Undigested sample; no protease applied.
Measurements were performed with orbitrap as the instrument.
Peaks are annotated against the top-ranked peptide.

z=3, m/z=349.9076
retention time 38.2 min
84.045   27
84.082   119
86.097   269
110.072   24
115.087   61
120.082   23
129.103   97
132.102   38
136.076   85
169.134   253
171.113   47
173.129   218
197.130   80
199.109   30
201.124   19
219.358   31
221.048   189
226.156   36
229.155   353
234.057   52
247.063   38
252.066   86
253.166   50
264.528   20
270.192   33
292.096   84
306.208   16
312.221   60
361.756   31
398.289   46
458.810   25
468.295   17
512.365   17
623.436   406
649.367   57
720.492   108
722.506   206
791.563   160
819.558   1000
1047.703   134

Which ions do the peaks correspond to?
y1 = 132.10, y2 = 229.16, b2 = 270.19, b3 = 398.29, b5 = 623.44, b5++ = 312.22, b6 = 720.49, b7 = 819.56, b8++ = 458.81, b2-NH3 = 253.17, a7 = 791.56, p = 1047.70, int(PV-CO) = 169.13, int(PV) = 197.13, int(KP) = 226.16, imm K-NH3 = 84.08, imm L/I = 86.10

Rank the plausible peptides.
LRKPKPVPL - very strong

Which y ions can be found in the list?
y1 and y2.